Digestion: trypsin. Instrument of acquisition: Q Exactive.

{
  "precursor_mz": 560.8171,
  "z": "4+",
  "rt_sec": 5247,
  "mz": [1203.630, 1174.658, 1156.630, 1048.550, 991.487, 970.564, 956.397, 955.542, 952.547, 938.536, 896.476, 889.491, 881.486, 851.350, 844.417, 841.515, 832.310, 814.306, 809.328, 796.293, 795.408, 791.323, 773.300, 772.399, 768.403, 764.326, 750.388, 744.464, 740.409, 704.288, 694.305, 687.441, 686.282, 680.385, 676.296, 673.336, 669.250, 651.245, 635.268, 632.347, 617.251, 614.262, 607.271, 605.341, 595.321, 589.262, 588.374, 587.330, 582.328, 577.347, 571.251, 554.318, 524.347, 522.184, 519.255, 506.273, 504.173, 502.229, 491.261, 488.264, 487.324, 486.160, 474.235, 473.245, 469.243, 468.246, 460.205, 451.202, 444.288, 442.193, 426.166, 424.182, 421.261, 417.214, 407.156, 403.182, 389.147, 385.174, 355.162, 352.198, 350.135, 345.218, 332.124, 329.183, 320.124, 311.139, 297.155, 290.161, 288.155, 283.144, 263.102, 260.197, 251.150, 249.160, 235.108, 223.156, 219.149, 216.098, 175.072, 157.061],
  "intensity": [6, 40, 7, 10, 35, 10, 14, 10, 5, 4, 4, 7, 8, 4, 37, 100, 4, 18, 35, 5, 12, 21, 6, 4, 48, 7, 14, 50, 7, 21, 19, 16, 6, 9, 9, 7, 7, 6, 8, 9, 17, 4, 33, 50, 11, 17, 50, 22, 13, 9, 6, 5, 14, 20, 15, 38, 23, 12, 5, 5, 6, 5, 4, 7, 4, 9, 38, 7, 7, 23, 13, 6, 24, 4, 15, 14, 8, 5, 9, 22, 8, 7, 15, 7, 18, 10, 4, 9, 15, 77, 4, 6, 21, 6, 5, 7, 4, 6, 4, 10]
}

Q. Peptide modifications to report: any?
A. No, nothing to report.

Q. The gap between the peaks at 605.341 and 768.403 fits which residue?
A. Gap 163.062: tyrosine (Y), residue mass 163.063.

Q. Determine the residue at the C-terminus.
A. That is lysine (K).

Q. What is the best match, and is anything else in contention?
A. HLTPGVYIGKGFEPGVTNILK
Confidence: 99%

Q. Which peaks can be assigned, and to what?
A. 223.156 -> a2; 251.150 -> b2; 260.197 -> y2; 329.183 -> int. TNI; 352.198 -> b3; 417.214 -> int. PGVY; 421.261 -> y8 2+; 469.243 -> int. PGVTN; 487.324 -> y4; 488.264 -> b5-H2O; 506.273 -> b5; 577.347 -> a6; 582.328 -> int. PGVTNI; 587.330 -> b6-H2O; 588.374 -> y5; 605.341 -> b6; 680.385 -> y13 2+; 687.441 -> y6; 740.409 -> a7; 744.464 -> y7; 750.388 -> b7-H2O; 768.403 -> b7; 841.515 -> y8; 881.486 -> b8; 952.547 -> y9-H2O; 970.564 -> y9; 1156.630 -> y11-H2O; 1174.658 -> y11